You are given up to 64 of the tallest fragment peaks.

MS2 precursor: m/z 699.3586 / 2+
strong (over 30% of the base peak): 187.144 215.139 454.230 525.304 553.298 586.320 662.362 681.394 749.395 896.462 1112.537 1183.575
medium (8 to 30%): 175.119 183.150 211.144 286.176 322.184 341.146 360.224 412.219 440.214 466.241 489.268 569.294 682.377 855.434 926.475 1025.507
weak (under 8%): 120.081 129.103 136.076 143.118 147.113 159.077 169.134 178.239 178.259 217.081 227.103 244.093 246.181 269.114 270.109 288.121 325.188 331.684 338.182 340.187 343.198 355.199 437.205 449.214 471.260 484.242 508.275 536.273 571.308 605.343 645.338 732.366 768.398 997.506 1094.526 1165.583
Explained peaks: 120.081 (immonium F), 136.076 (immonium Y), 159.077 (int(AS)), 175.119 (y1), 187.144 (a2), 215.139 (b2), 217.081 (int(SE)), 270.109 (int(ASE-18)), 286.176 (b3), 288.121 (int(ASE)), 325.188 (int(PVQ)), 338.182 (y2), 355.199 (b4-18), 412.219 (int(SPVQ)), 449.214 (y3-17), 466.241 (y3), 484.242 (b5-18), 645.338 (y5-17), 662.362 (y5), 732.366 (y6-17), 749.395 (y6), 896.462 (y7), 1025.507 (y8), 1094.526 (y9-18), 1112.537 (y9), 1183.575 (y10)
Best hit: TLASEFSPVQYR
Certainty: secure
Modifications: none; Molecular formula: C63H96N16O20; Calculated monoisotopic mass: 1396.6987 Da; Precursor mass error: +2.8 ppm; Matched intensity: 58%; Neutral mass: 1396.703 Da

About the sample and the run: Sample organism: Moorella thermoacetica ATCC 39073. The sample: strain: ATCC 39073. Protein cleavage by trypsin. MS2 spectra: HCD, acquired on Orbitrap Fusion Lumos.